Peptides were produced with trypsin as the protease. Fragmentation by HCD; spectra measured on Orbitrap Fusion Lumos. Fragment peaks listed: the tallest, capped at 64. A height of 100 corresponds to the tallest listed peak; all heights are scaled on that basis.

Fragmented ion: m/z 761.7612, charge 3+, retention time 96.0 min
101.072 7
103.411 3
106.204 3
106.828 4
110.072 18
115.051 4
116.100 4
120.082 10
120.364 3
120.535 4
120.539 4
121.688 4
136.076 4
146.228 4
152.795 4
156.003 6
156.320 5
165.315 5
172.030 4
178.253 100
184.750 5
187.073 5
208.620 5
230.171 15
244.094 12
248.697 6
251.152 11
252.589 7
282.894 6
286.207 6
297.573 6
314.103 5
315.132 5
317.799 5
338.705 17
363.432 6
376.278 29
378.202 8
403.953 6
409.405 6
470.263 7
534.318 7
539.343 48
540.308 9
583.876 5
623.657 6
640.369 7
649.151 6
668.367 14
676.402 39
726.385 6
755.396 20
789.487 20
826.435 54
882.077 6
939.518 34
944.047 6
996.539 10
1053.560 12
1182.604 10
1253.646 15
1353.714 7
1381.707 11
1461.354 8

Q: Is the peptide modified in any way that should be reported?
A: Yes. The peptide carries the following: a TMT 6/10/11-plex tag on the N-terminus and a TMT 6/10/11-plex tag on K16.

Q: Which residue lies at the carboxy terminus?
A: Lysine (K)

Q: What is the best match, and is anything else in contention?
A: [TMT6plex]-FYQSAIGGEAQILHYK[TMT6plex]
P(correct): 99%

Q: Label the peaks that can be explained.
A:
  376.278 y1
  539.343 y2
  676.402 y3
  338.705 y3^2
  789.487 y4
  540.308 b2
  668.367 b3
  755.396 b4
  826.435 b5
  939.518 b6
  996.539 b7
  1053.560 b8
  1182.604 b9
  1253.646 b10
  1381.707 b11
  640.369 a3
  1353.714 a11
  115.051 int(GG)
  187.073 int(GE)
  244.094 int(GGE)
  251.152 int(LH)
  315.132 int(GGEA)
  101.072 imm(Q)
  110.072 imm(H)
  120.082 imm(F)
  136.076 imm(Y)
  230.171 cleaved tag

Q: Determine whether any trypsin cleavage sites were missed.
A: None.

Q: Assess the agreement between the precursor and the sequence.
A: Referenced to the computed m/z of 761.7561, the error is +6.7 ppm.